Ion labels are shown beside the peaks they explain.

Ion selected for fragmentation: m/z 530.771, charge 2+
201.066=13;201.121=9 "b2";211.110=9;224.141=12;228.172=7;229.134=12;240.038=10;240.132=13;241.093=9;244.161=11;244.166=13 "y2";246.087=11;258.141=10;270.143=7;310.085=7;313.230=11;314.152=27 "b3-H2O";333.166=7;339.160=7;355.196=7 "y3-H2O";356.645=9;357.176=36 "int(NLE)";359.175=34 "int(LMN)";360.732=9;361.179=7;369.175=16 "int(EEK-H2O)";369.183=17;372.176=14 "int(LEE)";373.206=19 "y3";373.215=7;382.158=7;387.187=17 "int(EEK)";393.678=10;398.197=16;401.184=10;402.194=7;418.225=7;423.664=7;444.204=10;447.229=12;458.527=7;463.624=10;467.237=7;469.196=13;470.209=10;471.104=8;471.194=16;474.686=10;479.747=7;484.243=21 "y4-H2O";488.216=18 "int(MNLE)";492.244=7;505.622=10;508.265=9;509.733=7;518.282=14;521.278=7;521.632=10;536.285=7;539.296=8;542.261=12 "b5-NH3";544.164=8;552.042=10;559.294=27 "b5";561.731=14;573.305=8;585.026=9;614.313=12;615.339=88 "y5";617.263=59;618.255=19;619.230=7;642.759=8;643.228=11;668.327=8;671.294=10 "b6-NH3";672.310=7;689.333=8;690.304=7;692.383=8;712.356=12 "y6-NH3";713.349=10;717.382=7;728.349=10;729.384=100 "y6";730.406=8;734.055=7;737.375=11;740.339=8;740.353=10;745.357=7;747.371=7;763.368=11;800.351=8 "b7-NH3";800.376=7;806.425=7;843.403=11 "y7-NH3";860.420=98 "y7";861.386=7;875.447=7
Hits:
- SLMNLEEKP (prob. 0.99)
Formula: C45H77N11O16S
Bond coverage: 6 of 8
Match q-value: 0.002
From protein: Apolipoprotein A-II (Apoa2, P09813)
Position in protein: 89-97
Species: Mus musculus

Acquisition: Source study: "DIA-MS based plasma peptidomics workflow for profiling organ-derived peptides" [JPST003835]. Species: Mus musculus. Sample conditions: material: plasma; extract: endogenous peptide extract. The peptides went into the measurement without being digested by a protease. The spectra were recorded on timsTOF HT.